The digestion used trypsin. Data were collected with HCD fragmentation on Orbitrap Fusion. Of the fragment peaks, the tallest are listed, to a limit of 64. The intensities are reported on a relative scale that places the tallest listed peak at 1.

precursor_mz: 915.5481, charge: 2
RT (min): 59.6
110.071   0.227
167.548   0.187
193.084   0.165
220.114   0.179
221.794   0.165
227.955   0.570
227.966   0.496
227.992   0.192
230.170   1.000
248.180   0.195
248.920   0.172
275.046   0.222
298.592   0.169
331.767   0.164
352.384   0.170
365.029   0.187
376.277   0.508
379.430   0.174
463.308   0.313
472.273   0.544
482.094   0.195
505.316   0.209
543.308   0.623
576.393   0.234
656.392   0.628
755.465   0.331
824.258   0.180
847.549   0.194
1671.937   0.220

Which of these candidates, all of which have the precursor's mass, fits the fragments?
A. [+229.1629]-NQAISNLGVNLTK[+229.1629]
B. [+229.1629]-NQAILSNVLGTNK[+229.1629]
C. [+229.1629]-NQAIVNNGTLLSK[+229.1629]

Answer C: [+229.1629]-NQAIVNNGTLLSK[+229.1629].

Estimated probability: 0.99
Fragment annotation:
230.17 → intact tag
376.28 → y1
463.31 → y2
472.27 → b2
543.31 → b3
576.39 → y3
656.39 → b4
755.47 → b5
847.55 → y6